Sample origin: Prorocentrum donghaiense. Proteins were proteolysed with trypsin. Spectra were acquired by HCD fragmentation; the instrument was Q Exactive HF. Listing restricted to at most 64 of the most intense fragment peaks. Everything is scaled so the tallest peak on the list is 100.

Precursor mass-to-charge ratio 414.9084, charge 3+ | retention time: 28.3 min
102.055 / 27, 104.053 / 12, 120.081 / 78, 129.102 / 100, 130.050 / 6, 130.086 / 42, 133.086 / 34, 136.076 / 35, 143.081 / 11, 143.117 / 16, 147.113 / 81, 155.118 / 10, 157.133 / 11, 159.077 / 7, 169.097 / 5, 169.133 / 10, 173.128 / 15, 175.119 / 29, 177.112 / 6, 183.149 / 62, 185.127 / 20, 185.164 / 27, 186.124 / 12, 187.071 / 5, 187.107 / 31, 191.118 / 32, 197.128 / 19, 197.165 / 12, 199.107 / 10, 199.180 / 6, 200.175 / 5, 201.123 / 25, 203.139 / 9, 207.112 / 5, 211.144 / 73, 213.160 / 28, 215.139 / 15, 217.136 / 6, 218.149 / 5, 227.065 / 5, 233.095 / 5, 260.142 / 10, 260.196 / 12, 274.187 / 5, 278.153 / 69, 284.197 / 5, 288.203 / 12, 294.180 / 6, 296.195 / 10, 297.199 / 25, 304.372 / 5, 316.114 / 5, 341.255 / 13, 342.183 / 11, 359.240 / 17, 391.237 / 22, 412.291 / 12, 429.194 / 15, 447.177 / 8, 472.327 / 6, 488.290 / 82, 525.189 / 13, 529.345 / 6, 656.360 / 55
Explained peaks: 102.055 imm E, 104.053 imm M, 129.102 y1-H2O, 130.086 y1-NH3, 147.113 y1, 200.175 a2, 211.144 b2-NH3, 260.142 y2-H2O, 278.153 y2, 284.197 int. VLA, 294.180 y5^2+, 316.114 int. AED, 341.255 b3, 342.183 int. PLM, 391.237 y3, 412.291 b4, 429.194 int. LAED, 488.290 y4, 656.360 b6
Top hit: KVLAEDVPLMK, probability 0.99
Modified residues: none
Elemental formula: C56H99N13O16S
Mass error: -1.6 ppm
Explained intensity: 47%
Bonds covered: 7 of 10
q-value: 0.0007
Residues whose order the peaks leave open: K1-L3, E5-D6